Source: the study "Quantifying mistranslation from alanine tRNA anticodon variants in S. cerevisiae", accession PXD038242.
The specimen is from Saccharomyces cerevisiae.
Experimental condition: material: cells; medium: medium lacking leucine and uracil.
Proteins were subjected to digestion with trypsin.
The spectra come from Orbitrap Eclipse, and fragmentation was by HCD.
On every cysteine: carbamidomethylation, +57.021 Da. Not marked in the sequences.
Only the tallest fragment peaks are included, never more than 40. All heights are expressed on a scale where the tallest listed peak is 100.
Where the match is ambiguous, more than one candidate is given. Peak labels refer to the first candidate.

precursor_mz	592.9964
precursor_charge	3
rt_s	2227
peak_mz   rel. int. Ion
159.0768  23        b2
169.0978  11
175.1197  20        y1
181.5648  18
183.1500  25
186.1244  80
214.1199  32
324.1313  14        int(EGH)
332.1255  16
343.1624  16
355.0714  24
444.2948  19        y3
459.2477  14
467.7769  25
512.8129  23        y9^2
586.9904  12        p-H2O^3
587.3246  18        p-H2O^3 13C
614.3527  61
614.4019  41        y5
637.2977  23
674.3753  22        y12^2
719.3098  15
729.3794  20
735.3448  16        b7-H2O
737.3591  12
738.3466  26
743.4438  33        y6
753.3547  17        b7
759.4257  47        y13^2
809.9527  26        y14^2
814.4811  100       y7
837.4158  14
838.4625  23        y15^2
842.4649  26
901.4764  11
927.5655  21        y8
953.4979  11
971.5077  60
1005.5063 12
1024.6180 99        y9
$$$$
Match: TGTK[Acetyl]EGHPIAEGLVK[Acetyl]R (90%)
Mods: acetylation on K4 and acetylation on K15
Molecular formula: C77H129N23O25
Matched intensity: 51%
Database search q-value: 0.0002
Protein: tRNA-dihydrouridine(47) synthase [NAD(P)(+)] (DUS3, Q06053)
Residues the ladder does not order: E5-H7, G12-L13, V14-K15